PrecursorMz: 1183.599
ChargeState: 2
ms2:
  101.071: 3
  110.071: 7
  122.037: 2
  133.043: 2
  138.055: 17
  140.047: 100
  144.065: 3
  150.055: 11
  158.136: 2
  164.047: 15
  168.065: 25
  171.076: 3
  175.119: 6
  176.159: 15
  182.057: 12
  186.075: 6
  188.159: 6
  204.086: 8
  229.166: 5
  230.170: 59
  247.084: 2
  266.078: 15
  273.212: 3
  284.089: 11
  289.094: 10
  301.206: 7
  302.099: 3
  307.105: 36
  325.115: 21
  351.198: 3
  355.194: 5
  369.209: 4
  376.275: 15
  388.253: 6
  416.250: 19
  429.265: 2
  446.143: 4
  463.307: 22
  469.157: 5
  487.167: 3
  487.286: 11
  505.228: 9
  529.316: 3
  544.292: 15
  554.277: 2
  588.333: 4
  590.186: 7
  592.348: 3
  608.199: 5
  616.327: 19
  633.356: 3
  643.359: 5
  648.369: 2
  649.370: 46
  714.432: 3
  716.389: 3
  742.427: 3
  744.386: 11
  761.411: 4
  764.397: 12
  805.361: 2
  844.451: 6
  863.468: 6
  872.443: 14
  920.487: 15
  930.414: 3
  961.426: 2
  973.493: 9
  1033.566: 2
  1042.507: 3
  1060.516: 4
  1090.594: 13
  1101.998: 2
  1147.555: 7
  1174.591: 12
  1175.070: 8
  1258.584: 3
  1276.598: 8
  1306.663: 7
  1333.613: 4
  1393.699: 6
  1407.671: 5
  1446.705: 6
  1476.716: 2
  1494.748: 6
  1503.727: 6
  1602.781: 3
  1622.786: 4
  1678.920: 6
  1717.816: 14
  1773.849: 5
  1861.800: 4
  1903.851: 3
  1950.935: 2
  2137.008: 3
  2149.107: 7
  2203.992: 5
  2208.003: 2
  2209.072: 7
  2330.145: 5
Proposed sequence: (+229.16)-WAEQQTSSEGLGVDGESK(+229.16), 99%
Calculated mass: 2365.1803 Da
Matched intensity: 46%
Protein: BTB domain-containing protein (NEMVEDRAFT_v1g210207, A7SCN2)
Location: 200-217
Taxon: Nematostella vectensis
Order not shown by the fragments: none
Interpreted peaks: 101.071 [immonium Q], 230.170 [intact tag], 284.089 [internal DGE-H2O], 302.099 [internal DGE], 376.275 [y1+], 388.253 [a1+], 416.250 [b1+], 463.307 [y2+], 487.286 [b2+], 588.333 [a3+], 592.348 [y3+], 616.327 [b3+], 649.370 [y4+], 716.389 [a4+], 744.386 [b4+], 764.397 [y5+], 844.451 [a5+], 863.468 [y6+], 872.443 [b5+], 920.487 [y7+], 973.493 [b6+], 1033.566 [y8+], 1042.507 [b7-H2O+], 1060.516 [b7+], 1090.594 [y9+], 1147.555 [b8+], 1174.591 [p-H2O++], 1175.070 [p-NH3++], 1258.584 [b9-H2O+], 1276.598 [b9+], 1306.663 [y11+], 1333.613 [b10+], 1393.699 [y12+], 1446.705 [b11+], 1494.748 [y13+], 1503.727 [b12+], 1602.781 [b13+], 1622.786 [y14+], 1717.816 [b14+], 1950.935 [y17+]

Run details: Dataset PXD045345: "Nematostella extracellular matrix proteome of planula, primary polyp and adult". The biological material was derived from Nematostella vectensis. Experimental condition: material: decellularized mesoglea (extracellular matrix). Proteins were cut into peptides with trypsin. Instrument | Q Exactive.